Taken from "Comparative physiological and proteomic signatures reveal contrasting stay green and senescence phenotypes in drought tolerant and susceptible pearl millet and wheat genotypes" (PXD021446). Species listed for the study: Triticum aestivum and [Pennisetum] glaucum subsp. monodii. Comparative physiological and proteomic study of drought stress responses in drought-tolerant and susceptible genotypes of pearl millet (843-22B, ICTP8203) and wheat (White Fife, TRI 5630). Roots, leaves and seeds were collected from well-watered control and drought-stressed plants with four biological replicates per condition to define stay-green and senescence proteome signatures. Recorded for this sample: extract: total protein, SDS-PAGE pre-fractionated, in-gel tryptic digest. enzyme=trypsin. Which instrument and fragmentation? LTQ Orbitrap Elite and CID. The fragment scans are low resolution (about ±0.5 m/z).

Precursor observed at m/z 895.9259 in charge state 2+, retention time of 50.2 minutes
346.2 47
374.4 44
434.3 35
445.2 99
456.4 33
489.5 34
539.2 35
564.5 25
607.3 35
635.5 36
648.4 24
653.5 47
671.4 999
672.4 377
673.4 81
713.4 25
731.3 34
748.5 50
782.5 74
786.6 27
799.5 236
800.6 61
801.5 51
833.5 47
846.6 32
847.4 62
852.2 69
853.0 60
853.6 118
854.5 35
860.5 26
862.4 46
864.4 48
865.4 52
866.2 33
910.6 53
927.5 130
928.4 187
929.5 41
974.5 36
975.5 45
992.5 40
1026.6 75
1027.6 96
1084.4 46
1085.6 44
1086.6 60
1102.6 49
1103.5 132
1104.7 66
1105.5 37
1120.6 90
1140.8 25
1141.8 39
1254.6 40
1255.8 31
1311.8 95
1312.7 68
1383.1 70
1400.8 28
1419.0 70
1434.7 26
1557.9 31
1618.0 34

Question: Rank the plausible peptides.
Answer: YASSAGNNVQQPEAQAR
How sure: firm, 99%

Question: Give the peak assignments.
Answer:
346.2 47 unknown
374.4 44 y3
434.3 35 unknown
445.2 99 y4
456.4 33 unknown
489.5 34 unknown
539.2 35 unknown
564.5 25 unknown
607.3 35 unknown
635.5 36 unknown
648.4 24 unknown
653.5 47 unknown
671.4 999 y6
672.4 377 y6 iso1
673.4 81 unknown
713.4 25 unknown
731.3 34 unknown
748.5 50 unknown
782.5 74 y7-NH3
786.6 27 unknown
799.5 236 y7
800.6 61 y7 iso1
801.5 51 unknown
833.5 47 unknown
846.6 32 b9-H2O
847.4 62 b9-NH3
852.2 69 unknown
853.0 60 unknown
853.6 118 unknown
854.5 35 unknown
860.5 26 unknown
862.4 46 unknown
864.4 48 b9
865.4 52 unknown
866.2 33 unknown
910.6 53 y8-NH3
927.5 130 y8
928.4 187 unknown
929.5 41 unknown
974.5 36 b10-H2O
975.5 45 b10-NH3
992.5 40 b10
1026.6 75 y9
1027.6 96 unknown
1084.4 46 unknown
1085.6 44 unknown
1086.6 60 unknown
1102.6 49 b11-H2O
1103.5 132 b11-NH3
1104.7 66 b11-NH3 iso1
1105.5 37 unknown
1120.6 90 b11
1140.8 25 unknown
1141.8 39 unknown
1254.6 40 y11
1255.8 31 unknown
1311.8 95 y12
1312.7 68 y12 iso1
1383.1 70 unknown
1400.8 28 unknown
1419.0 70 unknown
1434.7 26 unknown
1557.9 31 unknown
1618.0 34 unknown

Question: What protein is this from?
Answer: RING-type domain-containing protein (CFC21_098866, A0A9R1LXP8, Triticum aestivum), residues 34 to 50; number of other genes with the same peptide: 2.

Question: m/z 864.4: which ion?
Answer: Ion: b9. m/z: 864.4. Corresponds to the first 9 residues (YASSAGNNV), charge 1+.

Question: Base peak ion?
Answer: For m/z 671.4, the assignment is y6: the last 6 residues (PEAQAR), charge 1+.

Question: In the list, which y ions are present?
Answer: y3, y4, y6, y7, y8, y9, y11 and y12.